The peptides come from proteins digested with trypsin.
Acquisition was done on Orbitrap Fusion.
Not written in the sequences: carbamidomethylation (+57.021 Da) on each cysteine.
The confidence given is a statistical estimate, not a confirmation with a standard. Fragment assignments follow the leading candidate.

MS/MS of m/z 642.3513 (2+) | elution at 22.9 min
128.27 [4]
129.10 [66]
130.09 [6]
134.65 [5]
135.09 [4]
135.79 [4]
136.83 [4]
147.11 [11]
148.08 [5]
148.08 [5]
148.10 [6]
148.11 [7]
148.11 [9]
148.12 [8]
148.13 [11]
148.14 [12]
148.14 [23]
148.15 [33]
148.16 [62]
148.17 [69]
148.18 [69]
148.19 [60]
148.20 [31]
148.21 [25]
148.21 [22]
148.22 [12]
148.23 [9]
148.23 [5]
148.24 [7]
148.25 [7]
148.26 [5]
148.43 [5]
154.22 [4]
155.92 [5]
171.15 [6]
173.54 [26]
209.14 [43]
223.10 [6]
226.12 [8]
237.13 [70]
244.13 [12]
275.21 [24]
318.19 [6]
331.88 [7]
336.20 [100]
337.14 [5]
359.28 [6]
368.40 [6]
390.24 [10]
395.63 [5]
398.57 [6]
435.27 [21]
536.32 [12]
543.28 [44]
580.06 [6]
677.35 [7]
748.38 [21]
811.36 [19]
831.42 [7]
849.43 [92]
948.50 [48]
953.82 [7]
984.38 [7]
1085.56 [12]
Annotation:
  336.20 b(3)
  849.43 y(8)
  129.10 y(1)-H2O
  948.50 y(9)
  543.28 y(10)++
  275.21 y(2)
  748.38 y(7)
  435.27 b(4)
  1085.56 y(10)
  244.13 internal TAA
  536.32 b(5)
  147.11 y(1)
  390.24 y(3)
  226.12 internal TAA-H2O
  677.35 y(6)
  831.42 y(8)-H2O
  318.19 b(3)-H2O
  171.15 a(2)
  130.09 y(1)-NH3
Candidate peptides:
1. VVHVTAATDDKK [99%]
PTMs: none | Theoretical neutral mass: 1282.6881 Da | Precursor error: -0.1 ppm | Intensity explained: 40% | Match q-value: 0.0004 | Order taken from the database: A7-D9